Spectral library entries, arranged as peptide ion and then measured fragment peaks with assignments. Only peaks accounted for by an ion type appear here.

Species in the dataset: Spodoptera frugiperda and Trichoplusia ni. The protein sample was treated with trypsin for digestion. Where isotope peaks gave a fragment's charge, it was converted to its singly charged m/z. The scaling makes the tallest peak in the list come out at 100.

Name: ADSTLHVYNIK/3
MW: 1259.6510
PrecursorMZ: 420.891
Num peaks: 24
129.103 32 y1-18
130.087 25 y1-17
136.076 14 Y immonium
147.113 50 y1
159.077 25 a2
187.072 21 b2
209.139 4 internal HV-28
237.134 7 internal HV
251.152 6 internal LH
260.197 6 y2
278.116 5 internal YN
310.178 22 y5-17^2
374.243 7 y3
377.182 16 internal VYN
439.233 15 internal STLH
443.759 5 y7^2
494.288 7 y8^2
514.245 8 internal HVYN
537.306 30 y4
586.319 15 y10-18^2
636.376 38 y5
773.432 100 y6
886.508 6 y7
1074.595 37 y9
Confidence: very strong, 99%

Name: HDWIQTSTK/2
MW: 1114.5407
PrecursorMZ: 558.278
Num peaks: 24
110.072 100 H immonium
129.102 54 y1-18
130.086 22 y1-17
147.113 34 y1
159.092 5 W immonium
212.103 5 internal QT-18
230.114 4 internal QT
230.150 6 y2-18
242.150 12 internal IQ
248.161 9 y2
253.093 34 b2
302.113 7 internal DW
335.193 6 y3
421.162 5 b3-18
430.231 9 internal IQTS
436.242 9 y4
439.172 11 b3
547.275 5 y5-17
552.258 10 b4
564.299 6 y5
677.384 5 y6
680.315 5 b5
863.465 9 y7
978.493 12 y8
Confidence: very strong, 99%

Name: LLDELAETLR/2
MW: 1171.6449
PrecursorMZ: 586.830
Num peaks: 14
175.119 7 y1
199.181 40 a2
227.176 7 b2
229.118 4 internal LD
245.078 4 internal DE
342.203 6 b3
358.160 5 internal LDE
389.246 5 y3
518.294 7 y4
589.333 34 y5
702.416 17 y6
831.454 21 y7
946.488 100 y8
1059.575 14 y9
Confidence: very strong, 99%